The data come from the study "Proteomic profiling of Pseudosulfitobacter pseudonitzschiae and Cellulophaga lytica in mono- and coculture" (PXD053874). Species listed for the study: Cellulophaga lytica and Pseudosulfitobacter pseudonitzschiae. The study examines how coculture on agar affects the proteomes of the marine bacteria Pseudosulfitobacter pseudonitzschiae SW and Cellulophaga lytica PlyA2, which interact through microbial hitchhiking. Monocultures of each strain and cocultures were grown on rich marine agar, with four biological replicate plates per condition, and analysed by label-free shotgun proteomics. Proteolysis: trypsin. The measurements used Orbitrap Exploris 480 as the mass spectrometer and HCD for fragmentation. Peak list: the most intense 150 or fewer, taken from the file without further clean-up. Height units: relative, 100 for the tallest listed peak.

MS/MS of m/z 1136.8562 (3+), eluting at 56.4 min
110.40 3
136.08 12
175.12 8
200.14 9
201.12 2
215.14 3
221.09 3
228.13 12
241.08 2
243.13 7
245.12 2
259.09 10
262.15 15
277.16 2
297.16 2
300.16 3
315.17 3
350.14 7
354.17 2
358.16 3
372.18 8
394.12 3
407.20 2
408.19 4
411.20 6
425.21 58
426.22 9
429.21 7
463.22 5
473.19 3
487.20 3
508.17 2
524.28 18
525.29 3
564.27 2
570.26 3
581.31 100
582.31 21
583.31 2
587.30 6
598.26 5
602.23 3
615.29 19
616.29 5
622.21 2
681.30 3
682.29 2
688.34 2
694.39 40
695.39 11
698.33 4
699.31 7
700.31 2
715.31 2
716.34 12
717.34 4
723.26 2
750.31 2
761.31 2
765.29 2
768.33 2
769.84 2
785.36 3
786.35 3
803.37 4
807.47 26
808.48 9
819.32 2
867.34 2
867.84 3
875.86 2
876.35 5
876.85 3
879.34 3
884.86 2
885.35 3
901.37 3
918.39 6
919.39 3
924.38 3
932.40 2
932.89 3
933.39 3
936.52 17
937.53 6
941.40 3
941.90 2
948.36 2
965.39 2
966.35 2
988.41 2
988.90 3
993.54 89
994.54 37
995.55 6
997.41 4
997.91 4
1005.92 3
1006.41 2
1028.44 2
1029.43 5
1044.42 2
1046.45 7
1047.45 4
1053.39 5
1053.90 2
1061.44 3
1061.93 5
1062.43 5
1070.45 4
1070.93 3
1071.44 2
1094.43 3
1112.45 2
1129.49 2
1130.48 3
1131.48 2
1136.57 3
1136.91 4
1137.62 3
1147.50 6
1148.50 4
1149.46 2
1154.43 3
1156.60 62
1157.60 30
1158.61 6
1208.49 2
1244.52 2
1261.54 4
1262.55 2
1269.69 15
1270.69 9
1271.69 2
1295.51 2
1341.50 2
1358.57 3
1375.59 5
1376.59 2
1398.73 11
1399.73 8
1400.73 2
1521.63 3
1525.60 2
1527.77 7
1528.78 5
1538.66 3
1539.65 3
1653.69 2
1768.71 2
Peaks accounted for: 175.12 y1+ +R, 262.15 y2+ +S, 425.21 y3+ +Y, 524.28 y4+ +V, 581.31 y5+ +G, 694.39 y6+ +L, 807.47 y7+ +L, 936.52 y8+ +E, 993.54 y9+ +G, 1156.60 y10+ +Y, 1269.69 y11+ +L, 1398.73 y12+ +E, 1527.77 y13+ +E, 228.13 b2+ +NL, 315.17 b3+ +S, 429.21 b4+ +N, 615.29 b5+ +W, 716.34 b6+ +T, 803.37 b7+ +S, 918.39 b8+ +D, 1046.45 b9+ +Q, 1147.50 b10+ +T, 1261.54 b11+ +N, 1375.59 b12+ +N, 1538.66 b13+ +Y, 1653.69 b14+ +D, 1768.71 b15+ +D, 245.12 y2-NH3+, 407.20 y3-H2O+, 408.19 y3-NH3+, 564.27 y5-NH3+, 297.16 b3-H2O+, 411.20 b4-H2O+, 598.26 b5-NH3+, 698.33 b6-H2O+, 699.31 b6-NH3+, 785.36 b7-H2O+, 786.35 b7-NH3+, 901.37 b8-NH3+, 1028.44 b9-H2O+, 1029.43 b9-NH3+, 1129.49 b10-H2O+, 1130.48 b10-NH3+, 1244.52 b11-NH3+, 1358.57 b12-NH3+, 1521.63 b13-NH3+, 200.14 a2+, 587.30 a5+, 688.34 a6+, 201.12 int(LS), 215.14 int(LE-CO), 221.09 int(YG), 241.08 int(EE-H2O), 243.13 int(LE), 259.09 int(EE), 277.16 int(LY), 300.16 int(GEL), 350.14 int(YGE), 354.17 int(LEE-H2O), 358.16 int(DLE), 372.18 int(LEE), 394.12 int(YDD), 463.22 int(ELYG), 473.19 int(DDLE), 487.20 int(DLEE), 508.17 int(NYDD), 136.08 Imm-Y, 426.22 y3+ isotope, 525.29 y4+ isotope, 582.31 y5+ isotope, 583.31 y5+ 2nd isotope, 616.29 b5+ isotope, 695.39 y6+ isotope, 717.34 b6+ isotope, 808.48 y7+ isotope, 919.39 b8+ isotope, 937.53 y8+ isotope, 994.54 y9+ isotope, 995.55 y9+ 2nd isotope, 1047.45 b9+ isotope, 1131.48 b10-NH3+ isotope, 1148.50 b10+ isotope, 1157.60 y10+ isotope, 1158.61 y10+ 2nd isotope, 1262.55 b11+ isotope, 1270.69 y11+ isotope, 1271.69 y11+ 2nd isotope, 1376.59 b12+ isotope, 1399.73 y12+ isotope, 1400.73 y12+ 2nd isotope, 1528.78 y13+ isotope
Assignment: NLSNWTSDQTNNYDDLEELYGELLGVYSR - 99%
Mods: none
Elemental formula: C148H218N38O55
Monoisotopic mass: 3407.5430 Da
Precursor error: +1.1 ppm
Share of listed intensity explained: 85%
Cleavages seen: 27 of 28
Protein: Zinc-dependent metalloprotease (Celly_1656, F0RAS4)
Position in protein: 585-613